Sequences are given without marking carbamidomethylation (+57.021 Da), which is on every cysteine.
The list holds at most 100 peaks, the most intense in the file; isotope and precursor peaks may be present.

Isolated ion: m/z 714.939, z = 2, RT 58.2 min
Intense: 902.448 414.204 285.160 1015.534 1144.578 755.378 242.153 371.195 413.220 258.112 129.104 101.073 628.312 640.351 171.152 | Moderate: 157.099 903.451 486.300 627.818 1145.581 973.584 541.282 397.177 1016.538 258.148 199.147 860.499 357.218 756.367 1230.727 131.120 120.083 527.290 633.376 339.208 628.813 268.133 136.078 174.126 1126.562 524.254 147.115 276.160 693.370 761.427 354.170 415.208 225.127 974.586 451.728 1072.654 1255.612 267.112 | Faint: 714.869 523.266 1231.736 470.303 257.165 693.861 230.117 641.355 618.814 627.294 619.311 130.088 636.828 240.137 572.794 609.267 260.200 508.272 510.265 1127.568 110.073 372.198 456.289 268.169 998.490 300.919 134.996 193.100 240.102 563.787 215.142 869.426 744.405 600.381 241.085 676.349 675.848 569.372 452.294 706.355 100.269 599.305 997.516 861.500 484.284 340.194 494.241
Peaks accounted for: 147.115 y_1+; 260.200 y_2+; 486.300 y_4+; 761.427 y_6+; 860.499 y_7+; 973.584 y_8+; 1072.654 y_9+; 1230.727 y_11+; 199.147 b_2+; 357.218 b_4+; 456.289 b_5+; 569.372 b_6+; 129.104 y_1-H2O+; 130.088 y_1-NH3+; 744.405 y_6-NH3+; 268.169 b_3-H2O+; 339.208 b_4-H2O+; 171.152 a_2+; 101.073 imm Q; 120.083 imm F; 861.500 y_7+ 13C; 974.586 y_8+ 13C; 1231.736 y_11+ 13C
Sequences that fit:
1. VVSAVLVQFPELK, 99%
Chemical formula: C68H113N15O18; Backbone bonds with an ion: 8 of 12; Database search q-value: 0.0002; Neutral mass: 1427.863 Da

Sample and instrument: Recorded for this sample: material: bacterial cells; medium: meat simulation medium; time: exponential growth phase. The proteins were cleaved with trypsin. Fragment spectra were generated by HCD and measured on Q Exactive HF-X.